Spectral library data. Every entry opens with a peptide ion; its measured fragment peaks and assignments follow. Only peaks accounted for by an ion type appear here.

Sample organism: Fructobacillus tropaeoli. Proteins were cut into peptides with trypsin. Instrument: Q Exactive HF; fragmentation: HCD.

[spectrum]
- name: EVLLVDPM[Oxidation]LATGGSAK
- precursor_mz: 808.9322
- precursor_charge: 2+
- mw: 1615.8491
ProductMz,Rel. Int.,Ion
70.07,7.3,Imm-P
72.08,38.4,Imm-V
86.10,100.0,Imm-L/I
102.06,3.4,a1
129.10,3.7,y1-H2O
147.11,4.0,y1
157.13,2.9,internal LA-CO
185.13,3.0,internal LA
185.16,8.3,internal VL-CO
199.18,12.7,internal LL-CO
201.12,27.8,a2
211.11,7.6,b2-H2O
213.09,3.6,internal DP
213.16,7.1,internal VL
218.15,2.7,y2
227.17,19.1,internal LL
229.12,61.7,b2
324.19,20.7,b3-H2O
328.19,8.1,internal LVD
342.20,52.3,b3
419.22,7.1,y5
427.29,4.7,a4
437.28,4.4,b4-H2O
441.27,5.2,internal LLVD
455.29,13.7,b4
474.75,2.9,y10 2+
520.27,8.2,y6
591.31,3.5,y7
948.48,2.8,y10
Match confidence: 99%